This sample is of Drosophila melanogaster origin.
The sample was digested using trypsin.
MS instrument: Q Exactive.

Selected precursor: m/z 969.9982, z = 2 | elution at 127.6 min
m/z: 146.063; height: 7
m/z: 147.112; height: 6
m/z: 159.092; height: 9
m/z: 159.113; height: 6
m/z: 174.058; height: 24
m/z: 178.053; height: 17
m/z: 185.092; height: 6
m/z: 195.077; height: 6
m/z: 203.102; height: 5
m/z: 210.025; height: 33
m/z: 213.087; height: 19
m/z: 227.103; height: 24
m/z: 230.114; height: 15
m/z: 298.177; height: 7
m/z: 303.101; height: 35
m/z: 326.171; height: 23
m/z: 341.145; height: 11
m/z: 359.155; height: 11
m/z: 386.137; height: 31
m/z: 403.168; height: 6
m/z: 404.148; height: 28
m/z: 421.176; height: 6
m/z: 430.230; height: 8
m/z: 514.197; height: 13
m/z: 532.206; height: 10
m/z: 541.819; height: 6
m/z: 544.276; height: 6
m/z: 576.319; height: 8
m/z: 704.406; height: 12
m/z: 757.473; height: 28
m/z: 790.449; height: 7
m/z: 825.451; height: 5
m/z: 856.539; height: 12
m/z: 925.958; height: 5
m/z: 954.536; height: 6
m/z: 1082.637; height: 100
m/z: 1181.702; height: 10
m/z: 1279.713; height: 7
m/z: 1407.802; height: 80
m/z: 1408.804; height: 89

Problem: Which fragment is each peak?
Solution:
- a(1), 146.063
- y(1), 147.112
- b(1), 174.058
- PE internal, 227.103
- TQ internal, 230.114
- b(2), 303.101
- PEV internal, 326.171
- ETQ-H2O internal, 341.145
- ETQ internal, 359.155
- b(3)-H2O, 386.137
- b(3), 404.148
- b(4)-H2O, 514.197
- b(4), 532.206
- y(9)²⁺, 541.819
- y(12)²⁺, 704.406
- y(6), 757.473
- y(7), 856.539
- y(9), 1082.637
- y(10), 1181.702
- y(12), 1407.802
- y(12)+i, 1408.804

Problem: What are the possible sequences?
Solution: {"[Acetyl]-METQPEVPEVPLRPFK": "high, 90%"}

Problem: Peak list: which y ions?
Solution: y1, y6, y7, y9, y10 and y12.

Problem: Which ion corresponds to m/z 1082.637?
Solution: Ion y(9) is the peak at m/z 1082.637: the last 9 residues (PEVPLRPFK), charge 1+.